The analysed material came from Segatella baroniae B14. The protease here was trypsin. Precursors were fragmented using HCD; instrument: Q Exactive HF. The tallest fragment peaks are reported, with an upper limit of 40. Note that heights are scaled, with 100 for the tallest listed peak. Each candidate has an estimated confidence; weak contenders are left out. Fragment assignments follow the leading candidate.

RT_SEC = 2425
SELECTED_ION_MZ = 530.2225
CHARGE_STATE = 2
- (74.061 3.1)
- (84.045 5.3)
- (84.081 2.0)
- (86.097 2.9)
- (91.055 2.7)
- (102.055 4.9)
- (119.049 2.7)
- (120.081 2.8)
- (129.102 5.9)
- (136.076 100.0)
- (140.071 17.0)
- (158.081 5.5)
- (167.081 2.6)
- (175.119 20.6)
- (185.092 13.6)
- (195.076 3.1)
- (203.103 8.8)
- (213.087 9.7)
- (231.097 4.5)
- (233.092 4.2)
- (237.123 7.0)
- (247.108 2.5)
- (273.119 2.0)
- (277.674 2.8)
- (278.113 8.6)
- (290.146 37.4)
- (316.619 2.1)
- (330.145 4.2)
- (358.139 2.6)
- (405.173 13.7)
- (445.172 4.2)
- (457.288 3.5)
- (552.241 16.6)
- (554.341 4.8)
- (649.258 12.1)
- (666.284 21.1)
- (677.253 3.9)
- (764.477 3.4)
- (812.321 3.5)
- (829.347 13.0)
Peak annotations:
136.076: imm. Y
290.146: y2
666.284: y5
175.119: y1
552.241: y4
405.173: y3
829.347: y6
649.258: y5-NH3
213.087: b2-H2O
203.103: a2
278.113: int. YN
84.045: imm. E-H2O
102.055: a1
231.097: b2
812.321: y6-NH3
74.061: imm. T
120.081: imm. F
273.119: y2-NH3
Matches:
* ETYNFDDR (very high, 99%)
Modified residues: none | Monoisotopic mass: 1058.4305 Da | Share of listed intensity explained: 74% | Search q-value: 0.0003 | Source protein: TonB-dependent receptor, plug (PBR_0363, D8DY14) | Protein positions: 586-593 | Species: Segatella baroniae | Precursor neutral mass: 1058.430 Da